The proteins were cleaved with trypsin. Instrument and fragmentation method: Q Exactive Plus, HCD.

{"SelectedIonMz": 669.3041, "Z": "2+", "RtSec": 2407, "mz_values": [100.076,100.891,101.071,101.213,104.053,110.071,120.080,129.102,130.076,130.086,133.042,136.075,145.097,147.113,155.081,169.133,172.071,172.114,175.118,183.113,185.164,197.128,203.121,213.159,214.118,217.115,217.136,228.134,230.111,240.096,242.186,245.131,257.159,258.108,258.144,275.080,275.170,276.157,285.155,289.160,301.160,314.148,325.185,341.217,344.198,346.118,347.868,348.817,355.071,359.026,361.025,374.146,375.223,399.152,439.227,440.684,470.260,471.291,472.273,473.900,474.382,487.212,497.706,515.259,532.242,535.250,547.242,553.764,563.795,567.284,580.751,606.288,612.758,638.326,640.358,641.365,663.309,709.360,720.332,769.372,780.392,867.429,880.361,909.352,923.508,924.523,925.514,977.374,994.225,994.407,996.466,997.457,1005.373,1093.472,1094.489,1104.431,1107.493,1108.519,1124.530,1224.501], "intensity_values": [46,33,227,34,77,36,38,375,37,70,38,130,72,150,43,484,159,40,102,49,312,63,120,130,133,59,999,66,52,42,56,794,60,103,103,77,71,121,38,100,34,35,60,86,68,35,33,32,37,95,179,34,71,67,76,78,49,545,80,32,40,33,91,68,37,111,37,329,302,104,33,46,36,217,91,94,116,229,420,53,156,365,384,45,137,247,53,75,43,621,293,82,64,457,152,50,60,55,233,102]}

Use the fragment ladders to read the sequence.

At charge 2+, a precursor m/z of 669.3041 gives a neutral mass of 1336.594 Da.

y series | from C-terminus | start H2O + H+ (19.018):
y1 147.113: +128.095 = K
y2 276.157: +129.044 = E
y3 375.223: +99.066 = V
y4 535.250: +160.027 = C(+57.02)
y5 606.288: +71.038 = A
y6 663.309: +57.021 = G
y7 720.332: +57.023 = G
y8 880.361: +160.029 = C(+57.02)
y9 994.407: +114.046 = N
y10 1093.472: +99.065 = V
y11 1224.501: +131.029 = M
Last y ion to MH+: 113.10 = L/I

b ions read from the N-terminal end; the starting point is a proton (1.007):
b2 245.131: +244.124 = a mass that would fit F + P, or L/I + M
b3 344.198: +99.067 = V

Match = IMVNC(cam)GGAC(cam)VEK, mass (calc.) = 1336.594 Da. The steps do not tell L from I, so the letters chosen there are not shown by the ladders.

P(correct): 99%
Ion assignments: y1 147.113 | y2 276.157 | y3 375.223 | y4 535.250 | y5 606.288 | y6 663.309 | y7 720.332 | y8 880.361 | y8^2 440.684 | y9 994.407 | y9^2 497.706 | y10 1093.472 | y10^2 547.242 | y11 1224.501 | y11^2 612.758 | b2 245.131 | b3 344.198 | y1-H2O 129.102 | y1-NH3 130.086 | y2-H2O 258.144 | y9-NH3 977.374 | a2 217.136 | internal-C(cam)GG 275.080 | internal-C(cam)GGA 346.118 | internal-VNC(cam) 374.146 | imm(M) 104.053 | imm(C(cam)) 133.042
Likely interfering peptide: LVQESAAAQYTR, charge 2, m/z 668.85; its peaks: y1 175.118 | b2 213.159 | b3 341.217 | y3 439.227 | b4 470.260 | y4 567.284 | y5 638.326 | y6 709.360 | y7 780.392 | y8 867.429 | y9 996.466 | y10 1124.530